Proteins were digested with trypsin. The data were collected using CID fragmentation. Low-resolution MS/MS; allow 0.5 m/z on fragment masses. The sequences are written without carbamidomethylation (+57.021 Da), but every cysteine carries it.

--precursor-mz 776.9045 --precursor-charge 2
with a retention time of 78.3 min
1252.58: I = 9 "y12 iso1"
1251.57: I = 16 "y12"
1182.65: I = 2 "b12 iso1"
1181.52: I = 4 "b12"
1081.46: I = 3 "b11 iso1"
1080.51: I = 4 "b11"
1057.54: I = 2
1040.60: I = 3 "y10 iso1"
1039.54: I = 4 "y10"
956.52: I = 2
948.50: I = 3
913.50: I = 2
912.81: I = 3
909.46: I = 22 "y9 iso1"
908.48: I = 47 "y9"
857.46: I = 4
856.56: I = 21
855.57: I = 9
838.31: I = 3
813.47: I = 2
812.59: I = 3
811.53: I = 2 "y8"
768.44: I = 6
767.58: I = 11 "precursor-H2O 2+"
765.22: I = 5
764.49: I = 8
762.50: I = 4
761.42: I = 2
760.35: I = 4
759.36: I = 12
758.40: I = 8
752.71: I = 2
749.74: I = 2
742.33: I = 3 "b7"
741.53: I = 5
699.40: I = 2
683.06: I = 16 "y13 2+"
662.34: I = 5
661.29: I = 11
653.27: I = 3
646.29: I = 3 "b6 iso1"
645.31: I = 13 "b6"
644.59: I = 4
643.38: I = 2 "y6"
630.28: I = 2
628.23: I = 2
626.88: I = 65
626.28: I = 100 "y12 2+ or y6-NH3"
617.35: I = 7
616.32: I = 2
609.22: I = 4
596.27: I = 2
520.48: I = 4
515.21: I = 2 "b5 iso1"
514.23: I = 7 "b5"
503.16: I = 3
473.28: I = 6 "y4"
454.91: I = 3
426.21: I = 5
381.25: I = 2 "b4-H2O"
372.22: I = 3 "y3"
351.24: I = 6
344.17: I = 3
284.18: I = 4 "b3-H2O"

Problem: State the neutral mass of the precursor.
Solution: 1551.794 Da, from (m/z − 1.00728) × 2.

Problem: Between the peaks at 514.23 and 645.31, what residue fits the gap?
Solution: Gap of 131.08 observed, consistent with residue mass 131.04 for methionine (M).

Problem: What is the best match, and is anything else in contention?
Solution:
- STIPDMPPAGITPQK (confident, 99%)

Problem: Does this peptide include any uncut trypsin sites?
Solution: Missed sites: 0.